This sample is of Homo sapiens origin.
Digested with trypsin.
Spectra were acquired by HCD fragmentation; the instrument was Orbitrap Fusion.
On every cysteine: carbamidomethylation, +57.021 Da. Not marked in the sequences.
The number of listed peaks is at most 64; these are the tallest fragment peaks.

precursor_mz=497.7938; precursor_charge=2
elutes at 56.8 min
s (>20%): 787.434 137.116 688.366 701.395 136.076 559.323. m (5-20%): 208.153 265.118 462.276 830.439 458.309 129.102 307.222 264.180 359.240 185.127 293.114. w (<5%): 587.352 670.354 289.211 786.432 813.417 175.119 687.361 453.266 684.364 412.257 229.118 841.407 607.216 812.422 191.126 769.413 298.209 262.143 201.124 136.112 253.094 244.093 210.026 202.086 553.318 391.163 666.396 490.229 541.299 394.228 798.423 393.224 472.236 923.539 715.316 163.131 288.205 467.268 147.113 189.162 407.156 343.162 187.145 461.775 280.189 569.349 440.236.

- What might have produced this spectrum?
  AK[+8.0142]VEFNIR[+10.0083]
Chance of being right: 99%

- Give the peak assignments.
  y1 185.127
b2-17 191.126
VE-28 internal 201.124
b2 208.153
VE internal 229.118
b3-18 289.211
y2 298.209
b3 307.222
EFN internal 391.163
y3 412.257
y7-18^2 453.266
y7^2 462.276
VEFN internal 490.229
y4 559.323
y5-18 670.354
y5 688.366
y6 787.434
y7 923.539

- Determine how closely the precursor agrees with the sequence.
  The expected m/z is 497.7936, making the error +0.4 ppm.

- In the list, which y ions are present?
  y1, y2, y3, y4, y5, y6 and y7.